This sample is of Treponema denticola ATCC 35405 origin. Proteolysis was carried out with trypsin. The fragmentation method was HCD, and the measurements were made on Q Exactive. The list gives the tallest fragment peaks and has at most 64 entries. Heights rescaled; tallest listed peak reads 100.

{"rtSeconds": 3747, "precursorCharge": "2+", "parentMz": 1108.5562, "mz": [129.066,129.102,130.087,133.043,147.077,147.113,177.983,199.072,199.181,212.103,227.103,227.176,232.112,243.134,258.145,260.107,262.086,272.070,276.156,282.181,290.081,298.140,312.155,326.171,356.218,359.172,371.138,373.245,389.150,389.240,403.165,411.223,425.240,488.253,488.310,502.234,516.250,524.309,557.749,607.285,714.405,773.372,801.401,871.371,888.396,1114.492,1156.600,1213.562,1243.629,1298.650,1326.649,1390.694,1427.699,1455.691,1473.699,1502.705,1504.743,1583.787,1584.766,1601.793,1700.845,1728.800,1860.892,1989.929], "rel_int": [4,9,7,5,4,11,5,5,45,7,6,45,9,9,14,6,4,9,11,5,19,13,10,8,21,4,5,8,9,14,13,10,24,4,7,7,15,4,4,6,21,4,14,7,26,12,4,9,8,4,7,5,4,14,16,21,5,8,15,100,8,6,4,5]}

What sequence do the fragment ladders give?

Neutral precursor mass: 2215.098 Da, from m/z 1108.5562 at charge 2+.

y ladder, starting at 19.018 for water plus a proton, read from the C-terminus:
y1 147.113: +128.095 = K
y2 276.156: +129.043 = E
y3 389.240: +113.084 = L/I
y4 488.310: +99.070 = V
y6 714.405: +226.095 = perhaps E + P (order unknown)
y(n) 1156.600: +442.195 = an unread stretch
y(n) 1243.629: +87.029 = S
y(n) 1390.694: +147.065 = F
y(n) 1504.743: +114.049 = N
y(n) 1601.793: +97.050 = P
y(n) 1860.892: +259.099 = perhaps C(+57.02) + V, or M + Q (order unknown)
y(n) 1989.929: +129.037 = E
End of the y ladder to MH+: 226.18 = perhaps L/I + L/I

b ladder from the N-terminus, baseline proton = 1.007:
b2 227.176: +226.169 = perhaps L/I + L/I
b3 356.218: +129.042 = E
b4 516.250: +160.032 = C(+57.02)
b(n) 1502.705: +986.455 = an unread stretch
b(n) 1728.800: +226.095 = perhaps E + P (order unknown)

Given the precursor mass, the b ion at 516.250 and the y ion at 1601.793 break bonds that are 99.07 apart: V

That gives <gap 226.169>EC[+57.0215]VPNFS<gap 442.195><gap 226.095>VLEK; these steps do not settle the rest. L stands for leucine or isoleucine, which have the same mass.

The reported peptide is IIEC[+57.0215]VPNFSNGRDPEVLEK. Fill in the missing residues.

Gap 226.169 -> II (226.168)
Gap 442.195 -> NGRD (442.192)
Gap 226.095 -> PE (226.095)
The whole peptide comes to 2215.094 Da, against 2215.098 measured.

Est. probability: 99%
Peaks accounted for: y1 (147.113), y2 (276.156), y3 (389.240), y4 (488.310), y6 (714.405), y10 (1156.600), y11 (1243.629), y12 (1390.694), y13 (1504.743), y14 (1601.793), y14(2+) (801.401), y16 (1860.892), y17 (1989.929), b2 (227.176), b3 (356.218), b4 (516.250), b13 (1502.705), b15 (1728.800), y1-H2O (129.102), y1-NH3 (130.087), y2-H2O (258.145), y14-H2O (1583.787), y14-NH3 (1584.766), b11-H2O (1213.562), a2 (199.181), a4 (488.253), internal PN (212.103), internal PE (227.103), internal C[+57.0215]V-CO (232.112), internal IE (243.134), internal C[+57.0215]V (260.107), internal EC[+57.0215]-CO (262.086), internal EC[+57.0215]-H2O (272.070), internal EC[+57.0215] (290.081), internal PEV (326.171), internal PNF (359.172), internal EC[+57.0215]V-H2O (371.138), internal EC[+57.0215]V (389.150), internal IEC[+57.0215] (403.165), internal IEC[+57.0215]V (502.234), imm. C(cam) (133.043)